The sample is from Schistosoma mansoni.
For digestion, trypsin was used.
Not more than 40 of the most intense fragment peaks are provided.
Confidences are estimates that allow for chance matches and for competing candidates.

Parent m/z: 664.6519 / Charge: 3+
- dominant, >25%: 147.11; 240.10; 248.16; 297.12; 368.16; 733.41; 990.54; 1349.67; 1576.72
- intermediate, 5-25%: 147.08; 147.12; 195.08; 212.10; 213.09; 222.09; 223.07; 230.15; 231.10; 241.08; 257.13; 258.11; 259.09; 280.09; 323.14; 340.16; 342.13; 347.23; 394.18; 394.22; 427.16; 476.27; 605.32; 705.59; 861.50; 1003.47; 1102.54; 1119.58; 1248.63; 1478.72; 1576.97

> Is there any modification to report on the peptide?
Modifications to report: none.

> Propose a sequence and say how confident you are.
{"EQGAQETEEEKKEEVTK": 0.99}

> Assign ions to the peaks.
147.11 -> y1, 213.09 -> ET-H2O internal, 230.15 -> y2-H2O, 231.10 -> ET internal, 240.10 -> b2-H2O, 241.08 -> b2-NH3, 248.16 -> y2, 257.13 -> QGA internal, 258.11 -> b2, 259.09 -> EE internal, 297.12 -> b3-H2O, 347.23 -> y3, 368.16 -> b4-H2O, 476.27 -> y4, 605.32 -> y5, 733.41 -> y6, 861.50 -> y7, 990.54 -> y8, 1119.58 -> y9, 1248.63 -> y10, 1349.67 -> y11, 1478.72 -> y12